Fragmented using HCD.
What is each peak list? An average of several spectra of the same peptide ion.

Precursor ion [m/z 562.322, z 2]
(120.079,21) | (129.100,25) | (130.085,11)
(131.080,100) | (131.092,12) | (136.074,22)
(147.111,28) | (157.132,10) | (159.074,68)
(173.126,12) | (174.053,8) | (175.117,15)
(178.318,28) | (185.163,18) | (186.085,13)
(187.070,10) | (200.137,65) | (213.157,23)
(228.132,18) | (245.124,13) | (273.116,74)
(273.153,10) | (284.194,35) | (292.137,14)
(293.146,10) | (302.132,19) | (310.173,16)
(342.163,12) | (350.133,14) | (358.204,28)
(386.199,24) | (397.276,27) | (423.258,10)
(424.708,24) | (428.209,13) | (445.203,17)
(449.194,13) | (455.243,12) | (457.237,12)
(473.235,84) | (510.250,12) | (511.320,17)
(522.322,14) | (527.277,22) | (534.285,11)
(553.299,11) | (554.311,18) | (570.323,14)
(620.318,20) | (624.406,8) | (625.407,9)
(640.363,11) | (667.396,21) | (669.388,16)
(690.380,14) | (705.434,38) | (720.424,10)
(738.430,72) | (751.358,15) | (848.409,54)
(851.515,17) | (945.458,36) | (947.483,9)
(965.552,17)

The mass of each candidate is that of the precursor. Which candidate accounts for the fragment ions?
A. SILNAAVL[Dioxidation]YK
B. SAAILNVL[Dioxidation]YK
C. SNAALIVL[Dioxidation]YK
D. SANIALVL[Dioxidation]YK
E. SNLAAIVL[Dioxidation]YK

Answer: D (SANIALVL[Dioxidation]YK).

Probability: 0.99
Annotation: 147.111: y1; 310.173: y2; 455.243: y3; 554.311: y4; 667.396: y5; 738.430: y6; 851.515: y7; 965.552: y8; 159.074: b2; 273.116: b3; 386.199: b4; 457.237: b5; 570.323: b6; 669.388: b7; 129.100: y1-H2O; 130.085: y1-NH3; 293.146: y2-NH3; 131.080: a2; 245.124: a3; 358.204: a4; 284.194: internal-ALV; 397.276: internal-IALV; 136.074: Imm-Y